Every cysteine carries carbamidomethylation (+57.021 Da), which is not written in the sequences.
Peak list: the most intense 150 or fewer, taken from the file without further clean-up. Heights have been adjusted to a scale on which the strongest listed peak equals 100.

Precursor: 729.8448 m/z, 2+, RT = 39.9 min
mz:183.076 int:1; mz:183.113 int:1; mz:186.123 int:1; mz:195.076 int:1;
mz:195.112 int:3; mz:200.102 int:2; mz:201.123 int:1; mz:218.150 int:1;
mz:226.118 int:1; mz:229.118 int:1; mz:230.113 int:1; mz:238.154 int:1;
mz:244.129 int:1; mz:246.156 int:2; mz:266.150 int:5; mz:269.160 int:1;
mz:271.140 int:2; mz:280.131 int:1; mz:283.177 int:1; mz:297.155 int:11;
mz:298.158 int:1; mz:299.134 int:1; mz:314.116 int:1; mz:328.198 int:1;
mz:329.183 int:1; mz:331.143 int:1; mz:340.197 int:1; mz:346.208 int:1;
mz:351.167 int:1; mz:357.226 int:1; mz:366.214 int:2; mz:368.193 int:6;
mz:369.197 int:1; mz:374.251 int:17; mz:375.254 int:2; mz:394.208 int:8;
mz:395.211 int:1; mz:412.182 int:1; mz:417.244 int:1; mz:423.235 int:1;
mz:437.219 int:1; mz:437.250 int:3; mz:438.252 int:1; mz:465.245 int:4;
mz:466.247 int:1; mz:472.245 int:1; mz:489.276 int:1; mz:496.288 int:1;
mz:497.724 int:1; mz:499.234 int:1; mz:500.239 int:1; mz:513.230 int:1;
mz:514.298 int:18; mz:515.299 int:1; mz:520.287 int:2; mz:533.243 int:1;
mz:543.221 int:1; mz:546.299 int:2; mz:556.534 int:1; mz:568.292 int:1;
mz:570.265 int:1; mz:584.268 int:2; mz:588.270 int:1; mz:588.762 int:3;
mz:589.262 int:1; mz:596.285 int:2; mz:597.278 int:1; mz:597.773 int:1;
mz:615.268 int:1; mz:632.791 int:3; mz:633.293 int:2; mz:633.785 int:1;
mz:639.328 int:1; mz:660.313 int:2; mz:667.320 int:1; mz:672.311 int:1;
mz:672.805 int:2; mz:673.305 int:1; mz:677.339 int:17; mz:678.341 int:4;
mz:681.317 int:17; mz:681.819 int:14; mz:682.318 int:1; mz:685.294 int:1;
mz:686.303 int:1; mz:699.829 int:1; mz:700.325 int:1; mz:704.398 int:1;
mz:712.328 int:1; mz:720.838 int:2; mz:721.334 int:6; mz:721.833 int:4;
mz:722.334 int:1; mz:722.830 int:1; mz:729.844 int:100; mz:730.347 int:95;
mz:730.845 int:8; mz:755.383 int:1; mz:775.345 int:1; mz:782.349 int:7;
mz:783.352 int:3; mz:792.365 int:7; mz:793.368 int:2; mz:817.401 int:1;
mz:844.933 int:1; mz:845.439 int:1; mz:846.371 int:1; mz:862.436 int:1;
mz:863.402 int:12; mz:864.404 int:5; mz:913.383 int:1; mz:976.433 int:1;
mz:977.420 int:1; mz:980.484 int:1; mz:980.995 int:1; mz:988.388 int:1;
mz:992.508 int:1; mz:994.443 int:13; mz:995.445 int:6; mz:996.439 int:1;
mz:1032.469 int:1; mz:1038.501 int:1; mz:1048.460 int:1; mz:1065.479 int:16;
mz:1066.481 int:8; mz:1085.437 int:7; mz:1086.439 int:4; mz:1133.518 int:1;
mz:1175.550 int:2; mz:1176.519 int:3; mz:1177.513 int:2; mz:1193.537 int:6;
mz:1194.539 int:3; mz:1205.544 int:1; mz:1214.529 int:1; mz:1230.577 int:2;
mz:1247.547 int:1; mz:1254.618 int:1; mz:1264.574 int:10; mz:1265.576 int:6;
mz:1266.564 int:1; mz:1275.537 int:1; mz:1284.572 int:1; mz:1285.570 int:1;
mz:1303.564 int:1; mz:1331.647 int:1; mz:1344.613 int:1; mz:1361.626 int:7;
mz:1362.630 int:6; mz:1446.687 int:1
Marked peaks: [(195.112, "b2"), (200.102, "internal AQ"), (238.154, "a3"), (244.129, "internal DK"), (246.156, "y2"), (266.150, "b3"), (271.140, "internal AQA"), (297.155, "internal PAQ"), (298.158, "internal PAQ+i"), (331.143, "internal QAM"), (357.226, "y3-17"), (366.214, "a4"), (368.193, "internal PAQA"), (369.197, "internal PAQA+i"), (374.251, "y3"), (375.254, "y3+i"), (394.208, "b4"), (395.211, "b4+i"), (437.250, "a5"), (438.252, "a5+i"), (465.245, "b5"), (466.247, "b5+i"), (489.276, "y4"), (497.724, "y9^2"), (499.234, "internal PAQAM"), (500.239, "internal PAQAM+i"), (533.243, "y10^2"), (546.299, "y5"), (568.292, "a6"), (570.265, "internal PAQAMA"), (588.270, "y11-18^2"), (588.762, "y11-17^2"), (589.262, "y11-17^2+i"), (596.285, "b6"), (597.278, "y11^2"), (632.791, "y12^2"), (633.293, "y12^2+i"), (633.785, "b13-18^2"), (639.328, "a7"), (660.313, "y6-17"), (667.320, "b7"), (672.311, "y13-18^2"), (672.805, "y13-17^2"), (673.305, "y13-17^2+i"), (677.339, "y6"), (678.341, "y6+i"), (681.317, "y13^2"), (681.819, "y13^2+i"), (682.318, "y13^2+2i"), (720.838, "prec-18^2"), (721.334, "prec-17^2"), (721.833, "prec-17^2+i"), (722.334, "prec-17^2+2i"), (722.830, "prec-17^2+3i"), (729.844, "prec^2"), (730.347, "prec^2+i"), (730.845, "prec^2+2i"), (775.345, "y7-17"), (782.349, "b8"), (783.352, "b8+i"), (792.365, "y7"), (793.368, "y7+i"), (846.371, "y8-17"), (863.402, "y8"), (864.404, "y8+i"), (913.383, "b9"), (976.433, "y9-18"), (977.420, "y9-17"), (994.443, "y9"), (995.445, "y9+i"), (1048.460, "y10-17"), (1065.479, "y10"), (1066.481, "y10+i"), (1085.437, "b11"), (1086.439, "b11+i"), (1176.519, "y11-17"), (1177.513, "y11-17+i"), (1193.537, "y11"), (1194.539, "y11+i"), (1247.547, "y12-17"), (1264.574, "y12"), (1265.576, "y12+i"), (1266.564, "b13-18"), (1284.572, "b13"), (1285.570, "b13+i"), (1361.626, "y13"), (1362.630, "y13+i")]
Match: PPAQAMADMGDKAR
Certainty: 99%
Monoisotopic mass: 1457.6755 Da
Bonds covered: 13 of 13
Protein: Acetyl-CoA hydrolase (CTHT_0015140, G0S1X1)
Taxon: Chaetomium thermophilum
Cleavage: one end was not made by the enzyme

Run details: The sample was prepared from Thermochaetoides thermophila. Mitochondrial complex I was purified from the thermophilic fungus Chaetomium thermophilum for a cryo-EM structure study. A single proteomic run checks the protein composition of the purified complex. The peptides result from digestion with trypsin. MS instrument: Orbitrap Fusion Lumos | fragmentation: HCD.